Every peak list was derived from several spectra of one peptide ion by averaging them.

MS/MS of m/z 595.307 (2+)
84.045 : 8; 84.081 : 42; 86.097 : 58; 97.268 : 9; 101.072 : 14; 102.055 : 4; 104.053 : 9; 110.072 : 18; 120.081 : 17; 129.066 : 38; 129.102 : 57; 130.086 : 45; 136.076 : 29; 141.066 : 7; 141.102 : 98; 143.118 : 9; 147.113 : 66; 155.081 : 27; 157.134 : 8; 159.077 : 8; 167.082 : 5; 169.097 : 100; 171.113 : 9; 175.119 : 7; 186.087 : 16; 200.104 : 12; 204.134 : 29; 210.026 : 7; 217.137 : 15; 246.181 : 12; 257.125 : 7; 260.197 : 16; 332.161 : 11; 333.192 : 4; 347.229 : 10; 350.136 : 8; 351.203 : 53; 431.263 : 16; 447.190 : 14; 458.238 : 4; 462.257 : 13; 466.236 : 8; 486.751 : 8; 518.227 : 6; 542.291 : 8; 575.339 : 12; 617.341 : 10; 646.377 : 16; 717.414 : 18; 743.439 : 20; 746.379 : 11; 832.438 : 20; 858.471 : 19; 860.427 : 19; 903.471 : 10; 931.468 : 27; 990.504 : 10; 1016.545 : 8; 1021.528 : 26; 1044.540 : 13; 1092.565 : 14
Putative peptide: AGAGTDAAIDSLK (likely); AGAGTDAAIDSIK (unlikely)
Annotation, taking the likeliest candidate: 147.113 is y(1), 86.097 is immonium L/I, 129.102 is y(1)-H2O, 130.086 is y(1)-NH3, 84.081 is immonium K-NH3, 129.066 is b(2), 832.438 is y(8), 717.414 is y(7), 260.197 is y(2), 186.087 is int. GAG, 646.377 is y(6), 101.072 is a(2), 462.257 is y(4), 200.104 is b(3), 575.339 is y(5), 347.229 is y(3), 990.504 is y(10), 486.751 is y(10)-H2O^2, 257.125 is b(4), 458.238 is y(9)-H2O^2

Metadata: Organism(s): Escherichia coli. Precursors were fragmented using HCD.